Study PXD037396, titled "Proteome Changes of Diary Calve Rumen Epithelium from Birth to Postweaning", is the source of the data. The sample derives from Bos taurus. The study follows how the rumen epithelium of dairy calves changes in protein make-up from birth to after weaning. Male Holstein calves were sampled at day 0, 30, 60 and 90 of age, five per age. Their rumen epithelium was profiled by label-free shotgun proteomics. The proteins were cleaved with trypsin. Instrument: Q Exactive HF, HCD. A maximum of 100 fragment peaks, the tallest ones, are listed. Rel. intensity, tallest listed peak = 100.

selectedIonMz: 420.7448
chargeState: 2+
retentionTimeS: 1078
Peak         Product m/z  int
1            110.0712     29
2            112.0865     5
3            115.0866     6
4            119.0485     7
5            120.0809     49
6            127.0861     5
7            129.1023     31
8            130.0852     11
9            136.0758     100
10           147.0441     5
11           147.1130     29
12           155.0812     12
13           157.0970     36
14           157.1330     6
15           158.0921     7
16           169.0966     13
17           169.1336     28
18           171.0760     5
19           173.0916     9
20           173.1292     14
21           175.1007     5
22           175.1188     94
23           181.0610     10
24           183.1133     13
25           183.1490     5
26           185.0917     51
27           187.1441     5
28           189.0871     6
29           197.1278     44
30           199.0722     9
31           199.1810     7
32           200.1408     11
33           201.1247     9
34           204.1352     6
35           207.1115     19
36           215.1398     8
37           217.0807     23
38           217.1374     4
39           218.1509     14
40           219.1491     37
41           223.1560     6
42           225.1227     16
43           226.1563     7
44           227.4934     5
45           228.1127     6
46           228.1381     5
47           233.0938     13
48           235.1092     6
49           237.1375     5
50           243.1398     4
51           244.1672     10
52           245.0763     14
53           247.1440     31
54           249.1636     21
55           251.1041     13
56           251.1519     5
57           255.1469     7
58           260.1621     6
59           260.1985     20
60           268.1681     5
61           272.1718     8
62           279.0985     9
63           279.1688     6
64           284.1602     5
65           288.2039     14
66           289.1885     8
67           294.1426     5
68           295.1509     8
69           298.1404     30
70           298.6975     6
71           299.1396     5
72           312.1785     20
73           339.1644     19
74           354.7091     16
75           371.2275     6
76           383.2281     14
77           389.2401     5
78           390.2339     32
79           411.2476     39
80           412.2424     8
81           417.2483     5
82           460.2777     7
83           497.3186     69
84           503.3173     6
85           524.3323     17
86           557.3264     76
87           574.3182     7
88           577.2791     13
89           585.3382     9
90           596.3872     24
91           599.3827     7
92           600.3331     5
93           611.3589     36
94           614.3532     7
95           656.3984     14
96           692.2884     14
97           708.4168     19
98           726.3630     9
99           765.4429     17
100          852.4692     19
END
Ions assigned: y1 +K (147.1130), y2 +L (260.1985), y3 +E (389.2401), y4 +A (460.2777), y5 +P (557.3264), y5²⁺ (279.1688), y6 +V (656.3984), b2 +SP (185.0917), b3 +V (284.1602), y1-H2O (129.1023), y1-NH3 (130.0852), y3-H2O (371.2275), a2 (157.0970)
Possible peptides: {"SPVPAELK": "very strong"}
PTMs: none | Formula: C38H65N9O12 | Calculated mass: 839.4753 Da | Error: -0.3 ppm | Intensity explained: 18% | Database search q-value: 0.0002 | Protein match: LRR binding FLII interacting protein 1 (LRRFIP1, A0A3Q1MHP5) | Residues: 869-876 | Measured neutral mass: 839.475 Da